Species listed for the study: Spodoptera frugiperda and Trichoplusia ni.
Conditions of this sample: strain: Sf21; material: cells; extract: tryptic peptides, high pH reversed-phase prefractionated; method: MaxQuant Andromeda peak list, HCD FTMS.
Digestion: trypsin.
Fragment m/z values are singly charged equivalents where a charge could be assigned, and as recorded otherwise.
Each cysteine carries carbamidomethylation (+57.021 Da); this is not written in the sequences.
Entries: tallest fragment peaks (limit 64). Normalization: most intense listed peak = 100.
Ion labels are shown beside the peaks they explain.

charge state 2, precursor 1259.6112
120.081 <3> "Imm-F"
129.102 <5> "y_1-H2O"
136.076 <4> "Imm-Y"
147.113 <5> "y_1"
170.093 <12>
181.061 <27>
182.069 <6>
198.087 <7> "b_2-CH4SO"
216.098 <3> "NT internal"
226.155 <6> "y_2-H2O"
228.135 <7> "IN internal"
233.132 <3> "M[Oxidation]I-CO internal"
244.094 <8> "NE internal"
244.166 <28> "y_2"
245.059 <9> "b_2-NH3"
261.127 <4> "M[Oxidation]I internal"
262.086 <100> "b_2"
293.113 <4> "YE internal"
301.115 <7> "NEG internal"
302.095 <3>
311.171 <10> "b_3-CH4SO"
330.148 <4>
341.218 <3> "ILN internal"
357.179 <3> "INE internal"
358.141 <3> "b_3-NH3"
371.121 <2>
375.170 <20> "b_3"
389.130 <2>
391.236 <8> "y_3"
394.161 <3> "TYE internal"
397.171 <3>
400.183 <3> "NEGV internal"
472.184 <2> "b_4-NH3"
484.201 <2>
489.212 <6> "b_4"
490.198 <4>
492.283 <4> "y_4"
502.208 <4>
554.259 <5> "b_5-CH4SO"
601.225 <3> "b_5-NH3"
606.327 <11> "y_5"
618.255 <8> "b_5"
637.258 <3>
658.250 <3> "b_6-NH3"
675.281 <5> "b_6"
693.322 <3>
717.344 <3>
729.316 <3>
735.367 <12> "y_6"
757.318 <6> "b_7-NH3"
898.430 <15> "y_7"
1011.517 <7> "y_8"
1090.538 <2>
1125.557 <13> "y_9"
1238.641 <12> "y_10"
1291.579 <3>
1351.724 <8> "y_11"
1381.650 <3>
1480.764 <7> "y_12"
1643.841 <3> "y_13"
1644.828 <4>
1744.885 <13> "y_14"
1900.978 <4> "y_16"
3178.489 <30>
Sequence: NM[Oxidation]INEGVTYEILNLYENTFPK (secure)
Chemical formula: C113H172N26O37S
Mass error: -0.8 ppm
Precursor neutral mass: 2517.208 Da
Stretches of unproven order: N1-M2